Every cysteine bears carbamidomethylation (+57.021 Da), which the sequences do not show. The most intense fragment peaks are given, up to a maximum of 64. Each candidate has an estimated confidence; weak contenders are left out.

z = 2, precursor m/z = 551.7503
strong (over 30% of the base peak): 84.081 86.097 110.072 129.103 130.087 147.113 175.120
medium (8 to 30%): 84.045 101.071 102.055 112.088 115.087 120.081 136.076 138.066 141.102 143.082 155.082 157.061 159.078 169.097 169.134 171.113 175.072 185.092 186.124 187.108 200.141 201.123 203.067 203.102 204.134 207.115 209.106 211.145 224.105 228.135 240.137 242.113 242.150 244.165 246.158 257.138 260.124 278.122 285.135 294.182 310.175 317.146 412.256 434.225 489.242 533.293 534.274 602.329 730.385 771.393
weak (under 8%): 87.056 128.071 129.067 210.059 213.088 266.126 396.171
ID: SDETEEPAPK, 0.99
Mass error: +3.1 ppm | Matched intensity: 29% | Bonds covered: 5 of 9 | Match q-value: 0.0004 | Source protein: RRM domain-containing protein (rbd-1, Q9XU67) | Position in protein: 115-124 | Species: Caenorhabditis elegans | Residues whose order the peaks leave open: S1-D2, T4-E6, P7-A8
Ion assignments: [(147.11, "y1"), (244.17, "y2"), (412.26, "y4"), (771.39, "y7"), (203.07, "b2"), (129.10, "y1-H2O"), (130.09, "y1-NH3"), (175.07, "a2"), (84.05, "imm E-H2O"), (84.08, "imm K-NH3"), (102.06, "imm E")]

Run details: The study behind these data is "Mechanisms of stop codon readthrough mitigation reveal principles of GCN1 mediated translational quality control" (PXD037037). Species in the dataset: Caenorhabditis elegans and Homo sapiens. Digestion: trypsin. Note that the data were acquired on Q Exactive HF with HCD fragmentation.